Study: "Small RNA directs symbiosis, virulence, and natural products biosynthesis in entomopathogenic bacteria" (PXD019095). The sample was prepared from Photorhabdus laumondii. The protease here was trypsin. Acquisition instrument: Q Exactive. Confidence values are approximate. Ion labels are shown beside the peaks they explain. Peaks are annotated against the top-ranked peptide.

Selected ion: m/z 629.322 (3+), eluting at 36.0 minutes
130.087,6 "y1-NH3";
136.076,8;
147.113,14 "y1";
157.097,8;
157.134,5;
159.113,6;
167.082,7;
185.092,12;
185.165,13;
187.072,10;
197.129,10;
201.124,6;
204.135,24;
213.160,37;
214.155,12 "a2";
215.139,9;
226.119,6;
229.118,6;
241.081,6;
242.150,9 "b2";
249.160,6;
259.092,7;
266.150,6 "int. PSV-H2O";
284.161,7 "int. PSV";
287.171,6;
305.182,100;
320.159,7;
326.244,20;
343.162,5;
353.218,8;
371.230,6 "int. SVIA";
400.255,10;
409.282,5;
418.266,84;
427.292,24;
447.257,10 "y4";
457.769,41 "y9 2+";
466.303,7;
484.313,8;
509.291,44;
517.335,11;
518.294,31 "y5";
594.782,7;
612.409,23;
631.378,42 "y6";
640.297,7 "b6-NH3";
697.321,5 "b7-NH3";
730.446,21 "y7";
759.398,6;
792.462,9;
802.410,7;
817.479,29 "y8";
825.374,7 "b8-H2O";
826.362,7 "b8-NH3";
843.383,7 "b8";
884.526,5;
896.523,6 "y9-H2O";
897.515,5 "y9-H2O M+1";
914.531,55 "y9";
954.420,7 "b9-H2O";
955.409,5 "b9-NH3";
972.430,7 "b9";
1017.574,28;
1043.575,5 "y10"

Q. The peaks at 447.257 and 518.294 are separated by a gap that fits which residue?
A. For a gap of 71.037, the match is alanine (A), with residue mass 71.037.

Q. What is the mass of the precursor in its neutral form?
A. First m/z − 1.00728, then × 3: 1884.944 Da.

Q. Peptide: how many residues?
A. The peptide is 18 residues long.

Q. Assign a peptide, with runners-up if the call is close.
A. QIVDNSGEEPSVIANSVK
Match confidence: 99%

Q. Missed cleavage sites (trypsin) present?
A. No.

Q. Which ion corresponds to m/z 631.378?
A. m/z 631.378 is assigned as y6, that is, the last 6 residues (IANSVK), charge 1+.

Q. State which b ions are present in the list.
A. b2, b8 and b9.